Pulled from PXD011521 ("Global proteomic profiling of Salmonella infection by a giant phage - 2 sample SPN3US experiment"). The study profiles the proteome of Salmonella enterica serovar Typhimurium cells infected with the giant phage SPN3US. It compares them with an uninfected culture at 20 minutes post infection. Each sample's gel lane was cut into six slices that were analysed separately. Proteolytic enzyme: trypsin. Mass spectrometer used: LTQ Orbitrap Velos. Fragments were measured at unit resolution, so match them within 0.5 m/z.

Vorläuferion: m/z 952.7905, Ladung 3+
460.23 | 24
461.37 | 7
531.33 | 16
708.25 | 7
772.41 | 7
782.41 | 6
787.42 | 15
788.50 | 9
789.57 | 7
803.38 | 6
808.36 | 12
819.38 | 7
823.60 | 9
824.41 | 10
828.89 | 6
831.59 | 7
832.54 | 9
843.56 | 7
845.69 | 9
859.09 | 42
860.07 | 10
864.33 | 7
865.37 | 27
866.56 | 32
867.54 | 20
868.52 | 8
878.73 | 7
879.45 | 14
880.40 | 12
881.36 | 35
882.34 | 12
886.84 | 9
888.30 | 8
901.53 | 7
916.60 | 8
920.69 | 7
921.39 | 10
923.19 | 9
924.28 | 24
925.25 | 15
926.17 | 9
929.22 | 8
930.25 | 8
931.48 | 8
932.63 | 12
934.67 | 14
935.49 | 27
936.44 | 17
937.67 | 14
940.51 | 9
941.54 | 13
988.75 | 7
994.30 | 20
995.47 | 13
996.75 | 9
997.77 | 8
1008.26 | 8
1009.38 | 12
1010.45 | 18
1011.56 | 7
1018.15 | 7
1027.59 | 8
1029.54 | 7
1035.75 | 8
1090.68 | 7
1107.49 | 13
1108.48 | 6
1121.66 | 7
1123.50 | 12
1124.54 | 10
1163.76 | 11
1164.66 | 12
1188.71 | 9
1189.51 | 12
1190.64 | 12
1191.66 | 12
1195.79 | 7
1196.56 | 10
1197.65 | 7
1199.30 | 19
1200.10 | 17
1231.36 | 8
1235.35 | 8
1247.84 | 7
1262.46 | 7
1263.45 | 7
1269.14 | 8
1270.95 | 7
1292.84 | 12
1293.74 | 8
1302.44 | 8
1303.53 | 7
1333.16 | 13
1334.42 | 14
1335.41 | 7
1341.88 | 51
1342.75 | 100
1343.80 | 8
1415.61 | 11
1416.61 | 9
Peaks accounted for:
ion	m/z
y7	808.36
y8 +G	865.37
y9 +E	994.30
y10 +I	1107.49
b20 2+	996.75
b27 2+	1341.88
b18-H2O 2+	866.56
a10	931.48
y4 or b5	460.23
y5 or b6	531.33
y22 2+ or b23 2+	1163.76
y23 2+ or b24 2+	1199.30
y9 isotope	995.47
y10 isotope	1108.48
Potential peptides:
1) AAFVAAQEGNASEALFTAIEGNYADAVR - 90%
PTMs: none
Molecular formula: C125H190N34O43
Calculated monoisotopic mass: 2855.3726 Da
Mass error: -8.0 ppm
Matched intensity: 21%
Order not shown by the fragments: A1-A18, N22-V27